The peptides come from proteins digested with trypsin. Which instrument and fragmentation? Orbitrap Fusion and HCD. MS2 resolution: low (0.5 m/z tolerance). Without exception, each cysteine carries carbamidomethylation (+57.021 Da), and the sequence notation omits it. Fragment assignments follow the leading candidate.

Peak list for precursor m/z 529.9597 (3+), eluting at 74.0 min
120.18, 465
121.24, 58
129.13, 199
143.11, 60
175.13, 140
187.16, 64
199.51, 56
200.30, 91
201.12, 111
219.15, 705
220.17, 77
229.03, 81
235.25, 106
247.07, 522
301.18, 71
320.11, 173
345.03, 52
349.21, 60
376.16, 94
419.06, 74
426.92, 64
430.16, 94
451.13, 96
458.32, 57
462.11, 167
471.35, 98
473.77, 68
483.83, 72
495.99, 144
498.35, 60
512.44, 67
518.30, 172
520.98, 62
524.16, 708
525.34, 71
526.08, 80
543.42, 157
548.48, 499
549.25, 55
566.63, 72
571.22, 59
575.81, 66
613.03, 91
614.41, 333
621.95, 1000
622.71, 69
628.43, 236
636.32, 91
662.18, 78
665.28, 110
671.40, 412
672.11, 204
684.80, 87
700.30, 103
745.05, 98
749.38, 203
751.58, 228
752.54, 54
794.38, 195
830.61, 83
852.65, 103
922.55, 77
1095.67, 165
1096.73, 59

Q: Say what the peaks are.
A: 175.13 y1 +R | 430.16 y4 +ALA | 543.42 y5 +L | 614.41 y6 +A | 751.58 y7 +H | 376.16 y7++ | 852.65 y8 +T | 426.92 y8++ | 462.11 y9++ +A | 1095.67 y11 +GD | 548.48 y11++ | 621.95 y12++ +F | 671.40 y13++ +V | 745.05 y14++ +F | 247.07 b2 +VF | 665.28 b6 | 672.11 b13++ | 613.03 y12-H2O++ | 219.15 a2 | 229.03 b2-H2O or y2-NH3 | 524.16 precursor-H2O+++ | 120.18 Imm-F | 752.54 y7 M+1 | 1096.73 y11 M+1

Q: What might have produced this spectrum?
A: VFVFGDATHALALAR 99%

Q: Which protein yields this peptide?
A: Light-independent protochlorophyllide reductase subunit B (bchB, A0AAX3WHG1), residues 290 to 304.

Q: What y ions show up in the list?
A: y1, y4, y5, y6, y7, y8, y9, y11, y12, y13 and y14.

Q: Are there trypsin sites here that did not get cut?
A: No.

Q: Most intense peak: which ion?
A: m/z 621.95 is y12++: the last 12 residues (FGDATHALALAR), charge 2+.